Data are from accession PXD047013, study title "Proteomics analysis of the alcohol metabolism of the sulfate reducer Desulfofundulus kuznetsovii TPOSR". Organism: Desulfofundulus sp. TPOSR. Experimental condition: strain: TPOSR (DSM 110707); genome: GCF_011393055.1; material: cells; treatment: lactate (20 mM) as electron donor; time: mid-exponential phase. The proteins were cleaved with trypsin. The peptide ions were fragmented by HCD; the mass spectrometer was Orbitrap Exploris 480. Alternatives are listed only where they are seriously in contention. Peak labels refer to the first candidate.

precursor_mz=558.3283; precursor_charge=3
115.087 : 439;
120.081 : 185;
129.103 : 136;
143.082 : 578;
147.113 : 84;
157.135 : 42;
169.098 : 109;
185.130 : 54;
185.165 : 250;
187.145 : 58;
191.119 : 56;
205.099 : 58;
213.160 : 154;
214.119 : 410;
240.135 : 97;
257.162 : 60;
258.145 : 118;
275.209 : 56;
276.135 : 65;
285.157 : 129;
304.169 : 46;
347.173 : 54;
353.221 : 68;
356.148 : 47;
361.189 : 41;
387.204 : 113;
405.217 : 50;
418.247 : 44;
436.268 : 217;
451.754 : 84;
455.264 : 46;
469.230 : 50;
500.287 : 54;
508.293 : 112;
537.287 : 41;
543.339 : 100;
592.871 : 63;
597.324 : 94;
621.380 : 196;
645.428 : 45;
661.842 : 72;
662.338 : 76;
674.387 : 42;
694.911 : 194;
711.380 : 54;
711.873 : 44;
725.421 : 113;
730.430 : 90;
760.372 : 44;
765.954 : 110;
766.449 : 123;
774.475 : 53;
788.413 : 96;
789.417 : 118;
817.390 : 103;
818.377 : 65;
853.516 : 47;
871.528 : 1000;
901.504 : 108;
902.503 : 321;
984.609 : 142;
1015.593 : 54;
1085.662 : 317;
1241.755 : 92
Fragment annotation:
| m/z | ion |
|---|---|
| 147.113 | y1 +K |
| 275.209 | y2 +K |
| 645.428 | y5 +ELK |
| 774.475 | y6 +E |
| 871.528 | y7 +P |
| 436.268 | y7(2+) |
| 984.609 | y8 +I |
| 1085.662 | y9 +T |
| 543.339 | y9(2+) |
| 592.871 | y10(2+) +V |
| 1241.755 | y11 +G |
| 621.380 | y11(2+) |
| 694.911 | y12(2+) +F |
| 730.430 | y13(2+) +A |
| 765.954 | y14(2+) +A |
| 143.082 | b2 +AA |
| 214.119 | b3 +A |
| 285.157 | b4 +A |
| 129.103 | y1-18 |
| 853.516 | y7-18 |
| 115.087 | a2 |
| 257.162 | a4 |
| 205.099 | internal FG |
| 240.135 | internal GVT-18 |
| 258.145 | internal GVT |
| 276.135 | internal AFG |
| 304.169 | internal FGV |
| 347.173 | internal AAFG |
| 356.148 | internal PEE |
| 361.189 | internal AAAF |
| 405.217 | internal FGVT |
| 469.230 | internal IPEE |
| 597.324 | internal PEELK |
| 725.421 | internal PEELKK |
| 120.081 | immonium F |
| 766.449 | y14(2+) iso1 |
Proposed sequence: AAAAFGVTIPEELKKK (99%)
Chemical formula: C77H129N19O22; Precursor error: +4.2 ppm; Matched intensity: 70%; Bond coverage: 12 of 15; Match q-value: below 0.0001